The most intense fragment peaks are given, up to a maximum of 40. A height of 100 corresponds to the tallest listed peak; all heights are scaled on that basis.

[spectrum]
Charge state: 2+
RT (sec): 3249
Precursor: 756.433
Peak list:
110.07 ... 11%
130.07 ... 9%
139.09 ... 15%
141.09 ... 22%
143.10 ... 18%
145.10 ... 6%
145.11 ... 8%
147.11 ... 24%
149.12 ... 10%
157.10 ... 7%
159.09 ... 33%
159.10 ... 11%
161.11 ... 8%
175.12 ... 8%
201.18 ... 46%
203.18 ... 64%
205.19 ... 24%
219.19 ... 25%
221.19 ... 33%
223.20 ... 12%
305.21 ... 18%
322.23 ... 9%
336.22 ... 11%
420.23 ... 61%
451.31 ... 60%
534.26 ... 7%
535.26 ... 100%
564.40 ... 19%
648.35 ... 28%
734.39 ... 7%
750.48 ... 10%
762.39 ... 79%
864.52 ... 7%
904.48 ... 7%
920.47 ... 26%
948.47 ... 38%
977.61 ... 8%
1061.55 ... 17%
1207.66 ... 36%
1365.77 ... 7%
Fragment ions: y(1) +K(itraq8) at 451.31; y(2) +L at 564.40; y(3) +W at 750.48; y(4) +N at 864.52; y(5) +L at 977.61; b(1) +(itraq8)-D at 420.23; b(2) +D at 535.26; b(3) +L at 648.35; b(4) +N at 762.39; b(5) +W at 948.47; b(6) +L at 1061.55; a(4) at 734.39; a(5) at 920.47; imm(W) at 159.09
Peptide: (itraq8)-DDLNWLK(itraq8)
Match confidence: high, 99%
Modified residues: an iTRAQ 8-plex tag on the N-terminus and an iTRAQ 8-plex tag on K7; Chemical formula: C55[13C]14H110N16[15N]2O19; Calculated monoisotopic mass: 1510.8605 Da; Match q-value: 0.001; Neutral mass: 1510.851 Da; Order not shown by the fragments: none

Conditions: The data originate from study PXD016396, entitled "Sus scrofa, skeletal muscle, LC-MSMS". Sample from Sus scrofa domesticus. enzyme=trypsin. Fragmentation was carried out by HCD, with Orbitrap Fusion as the instrument.